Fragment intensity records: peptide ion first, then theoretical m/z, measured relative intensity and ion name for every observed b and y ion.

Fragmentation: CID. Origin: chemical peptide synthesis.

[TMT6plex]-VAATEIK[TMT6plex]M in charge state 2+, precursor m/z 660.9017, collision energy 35
329.239 24 b(1)
400.276 21 b(2)
425.749 1 y(5)^2
471.313 20 b(3)
507.316 21 y(2)
572.361 19 b(4)
586.376 100 b(7)^2
620.400 38 y(3)
701.403 26 b(5)
749.443 8 y(4)
814.487 15 b(6)
850.491 19 y(5)
921.528 20 y(6)
992.565 43 y(7)

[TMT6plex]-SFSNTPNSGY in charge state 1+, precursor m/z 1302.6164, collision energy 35
464.271 11 b(2)
537.230 8 y(5)
551.303 12 b(3)
638.278 3 y(6)
665.346 43 b(4)
766.393 100 b(5)
839.353 2 y(8)
863.446 2 b(6)
977.489 23 b(7)
986.421 5 y(9)
1064.521 28 b(8)
1121.542 33 b(9)

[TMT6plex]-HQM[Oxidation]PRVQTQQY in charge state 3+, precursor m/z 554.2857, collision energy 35
182.081 4 y(1)
248.147 2 b(2)^2
310.140 6 y(2)
321.665 2 b(3)^2
367.229 2 b(1)
448.242 2 b(5)^2
495.288 3 b(2)
497.776 3 b(6)^2
510.267 1 y(8)^2
539.246 17 y(4)
561.806 14 b(7)^2
612.329 13 b(8)^2
647.814 1 y(10)^2
667.305 4 y(5)
676.359 100 b(9)^2
739.376 6 b(4)
740.388 72 b(10)^2

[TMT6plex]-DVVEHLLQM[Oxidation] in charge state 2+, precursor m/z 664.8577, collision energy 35
294.112 11 y(2)
345.197 4 b(1)
405.221 38 b(5)^2
407.196 12 y(3)
444.266 3 b(2)
461.763 54 b(6)^2
492.763 1 y(8)^2
518.305 47 b(7)^2
520.280 8 y(4)
543.334 10 b(3)
582.335 100 b(8)^2
657.339 5 y(5)
672.377 14 b(4)
786.381 3 y(6)
809.435 29 b(5)
885.450 1 y(7)
922.520 42 b(6)
984.518 1 y(8)
1035.604 50 b(7)
1163.662 3 b(8)